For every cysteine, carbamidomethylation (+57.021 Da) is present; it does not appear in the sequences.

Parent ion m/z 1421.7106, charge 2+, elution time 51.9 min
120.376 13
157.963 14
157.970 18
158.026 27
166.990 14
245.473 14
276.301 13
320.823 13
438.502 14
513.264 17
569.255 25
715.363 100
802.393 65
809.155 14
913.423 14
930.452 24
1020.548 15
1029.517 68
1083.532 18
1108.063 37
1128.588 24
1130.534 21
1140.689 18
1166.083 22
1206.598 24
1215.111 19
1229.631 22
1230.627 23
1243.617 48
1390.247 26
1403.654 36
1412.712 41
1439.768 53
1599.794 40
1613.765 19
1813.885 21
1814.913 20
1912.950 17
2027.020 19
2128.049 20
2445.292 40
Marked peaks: 715.36 y6 | 802.39 y7 | 930.45 y8 | 1029.52 y9 | 1128.59 y10 | 1229.63 y11 | 1439.77 y13 | 1599.79 y14 | 2027.02 y18 | 1108.06 y20^2 | 1215.11 y22^2 | 513.26 b6 | 1130.53 b12 | 1243.62 b13 | 1403.65 b14 | 1613.77 b16 | 1813.89 b18 | 1912.95 b19 | 2128.05 b21 | 913.42 y8-NH3 | 1206.60 y22-NH3^2 | 1412.71 prec-H2O^2 | 569.26 int PNELD | 1230.63 y11+i
Call: GGGIEVDSTGKEICPLTVVQSPNELDK
P(correct): 99%
Alternative assignments: none in contention
Modifications: only the fixed ones
Formula: C120H200N32O45S
Theoretical neutral mass: 2841.4066 Da
Species: Glycine max
Precursor neutral mass: 2841.407 Da

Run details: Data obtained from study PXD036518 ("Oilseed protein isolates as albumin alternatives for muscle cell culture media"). The protein sample was treated with trypsin for digestion. The instrument was Orbitrap Exploris 480, and the fragmentation method was HCD.